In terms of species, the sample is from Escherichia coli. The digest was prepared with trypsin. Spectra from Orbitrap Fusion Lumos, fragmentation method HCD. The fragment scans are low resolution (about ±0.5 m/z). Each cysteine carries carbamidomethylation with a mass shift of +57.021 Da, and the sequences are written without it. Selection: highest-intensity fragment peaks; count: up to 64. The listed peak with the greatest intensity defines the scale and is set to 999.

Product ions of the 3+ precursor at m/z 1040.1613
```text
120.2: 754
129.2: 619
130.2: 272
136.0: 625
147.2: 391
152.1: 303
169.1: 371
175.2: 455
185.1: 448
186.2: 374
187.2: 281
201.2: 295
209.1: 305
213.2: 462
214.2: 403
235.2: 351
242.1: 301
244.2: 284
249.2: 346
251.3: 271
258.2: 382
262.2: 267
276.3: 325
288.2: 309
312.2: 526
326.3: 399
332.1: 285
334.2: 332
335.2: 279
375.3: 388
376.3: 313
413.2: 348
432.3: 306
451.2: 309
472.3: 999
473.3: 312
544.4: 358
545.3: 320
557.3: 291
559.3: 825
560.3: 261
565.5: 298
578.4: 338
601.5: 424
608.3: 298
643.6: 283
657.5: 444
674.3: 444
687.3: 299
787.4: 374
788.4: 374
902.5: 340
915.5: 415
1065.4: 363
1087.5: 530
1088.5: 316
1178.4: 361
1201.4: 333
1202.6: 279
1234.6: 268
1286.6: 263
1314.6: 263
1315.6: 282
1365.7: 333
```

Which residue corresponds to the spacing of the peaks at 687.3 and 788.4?
The distance between the peaks is 101.1, which fits the residue mass of threonine (T), 101.0.

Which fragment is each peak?
147.2: y1, 276.3: y2, 375.3: y3, 472.3: y4, 559.3: y5, 687.3: y6, 788.4: y7, 902.5: y8, 169.1: b2, 674.3: b6, 787.4: b7, 915.5: b8, 1087.5: b10, 544.4: b10++, 1201.4: b11, 601.5: b11++, 1314.6: b12, 1286.6: a12, 120.2: immonium F, 136.0: immonium Y, 473.3: y4 iso1, 560.3: y5 iso1, 1088.5: b10 iso1, 1202.6: b11 iso1

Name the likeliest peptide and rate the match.
1. APGRYELQGDNIFM(ox)NVM(ox)TFNTQSPVEK (prob. 99%)